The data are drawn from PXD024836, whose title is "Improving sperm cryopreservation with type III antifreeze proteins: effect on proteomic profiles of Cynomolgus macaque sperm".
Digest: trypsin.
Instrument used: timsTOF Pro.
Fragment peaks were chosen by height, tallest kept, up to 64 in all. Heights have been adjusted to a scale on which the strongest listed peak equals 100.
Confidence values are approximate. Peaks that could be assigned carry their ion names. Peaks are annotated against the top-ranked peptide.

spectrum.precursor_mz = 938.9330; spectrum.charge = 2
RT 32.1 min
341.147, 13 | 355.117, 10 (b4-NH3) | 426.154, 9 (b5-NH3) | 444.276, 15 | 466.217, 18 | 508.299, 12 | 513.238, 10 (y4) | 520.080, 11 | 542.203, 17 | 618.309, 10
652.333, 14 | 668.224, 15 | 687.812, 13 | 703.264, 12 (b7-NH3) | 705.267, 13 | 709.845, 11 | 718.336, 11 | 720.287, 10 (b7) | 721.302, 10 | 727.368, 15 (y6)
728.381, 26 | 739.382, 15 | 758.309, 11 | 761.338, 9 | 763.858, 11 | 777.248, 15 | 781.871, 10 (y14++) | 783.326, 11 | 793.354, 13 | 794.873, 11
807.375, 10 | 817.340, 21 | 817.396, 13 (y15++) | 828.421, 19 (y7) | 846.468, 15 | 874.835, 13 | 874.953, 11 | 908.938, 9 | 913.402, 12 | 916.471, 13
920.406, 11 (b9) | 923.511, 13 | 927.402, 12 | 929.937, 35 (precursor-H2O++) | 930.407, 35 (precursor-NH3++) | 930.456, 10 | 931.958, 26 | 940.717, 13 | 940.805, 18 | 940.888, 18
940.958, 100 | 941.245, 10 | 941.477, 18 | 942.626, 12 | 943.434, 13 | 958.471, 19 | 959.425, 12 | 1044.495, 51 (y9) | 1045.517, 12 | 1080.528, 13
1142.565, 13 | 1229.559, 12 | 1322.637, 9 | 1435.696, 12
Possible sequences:
- ENAGANYLSETLTSHNR, fairly confident, 90%
Modifications: none; Molecular formula: C77H121N25O30; Calculated monoisotopic mass: 1875.8711 Da; Share of listed intensity explained: 24%; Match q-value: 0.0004; Neutral mass: 1875.851 Da; Specificity: one end was not made by the enzyme